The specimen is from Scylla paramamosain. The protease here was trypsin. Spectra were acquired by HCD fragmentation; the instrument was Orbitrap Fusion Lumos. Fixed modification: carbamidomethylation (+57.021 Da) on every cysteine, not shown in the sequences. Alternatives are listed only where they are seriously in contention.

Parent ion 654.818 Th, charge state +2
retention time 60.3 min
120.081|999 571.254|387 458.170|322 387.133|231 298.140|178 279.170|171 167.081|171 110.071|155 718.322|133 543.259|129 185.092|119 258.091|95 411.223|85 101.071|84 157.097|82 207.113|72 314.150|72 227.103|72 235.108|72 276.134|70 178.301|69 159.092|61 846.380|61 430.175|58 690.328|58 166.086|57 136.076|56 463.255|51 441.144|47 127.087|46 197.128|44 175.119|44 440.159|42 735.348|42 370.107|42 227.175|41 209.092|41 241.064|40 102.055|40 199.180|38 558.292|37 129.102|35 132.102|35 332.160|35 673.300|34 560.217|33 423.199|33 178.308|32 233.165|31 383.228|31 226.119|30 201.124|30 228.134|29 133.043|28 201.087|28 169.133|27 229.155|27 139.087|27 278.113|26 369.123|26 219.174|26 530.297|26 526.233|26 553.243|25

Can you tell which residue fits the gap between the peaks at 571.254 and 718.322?
The gap is 147.068, which matches phenylalanine (F), residue mass 147.068.

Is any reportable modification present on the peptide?
No, none.

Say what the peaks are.
132.102 y1 +L
279.170 y2 +F
463.255 y4 +PS
258.091 b2 +CP
387.133 b3 +E
458.170 b4 +A
571.254 b5 +L
718.322 b6 +F
846.380 b7 +Q
369.123 b3-H2O
440.159 b4-H2O
553.243 b5-H2O
133.043 a1
430.175 a4
543.259 a5
690.328 a6
157.097 PS-CO internal
167.081 PS-H2O internal
185.092 PS internal
201.087 EA internal
207.113 SF-CO internal
209.092 PE-H2O internal
226.119 QP internal
227.103 PE internal
235.108 SF internal
276.134 FQ internal
298.140 PEA internal
314.150 PSF-H2O internal
332.160 PSF internal
411.223 PEAL internal
558.292 PEALF internal
101.071 immonium Q
102.055 immonium E
120.081 immonium F

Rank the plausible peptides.
CPEALFQPSFL (99%)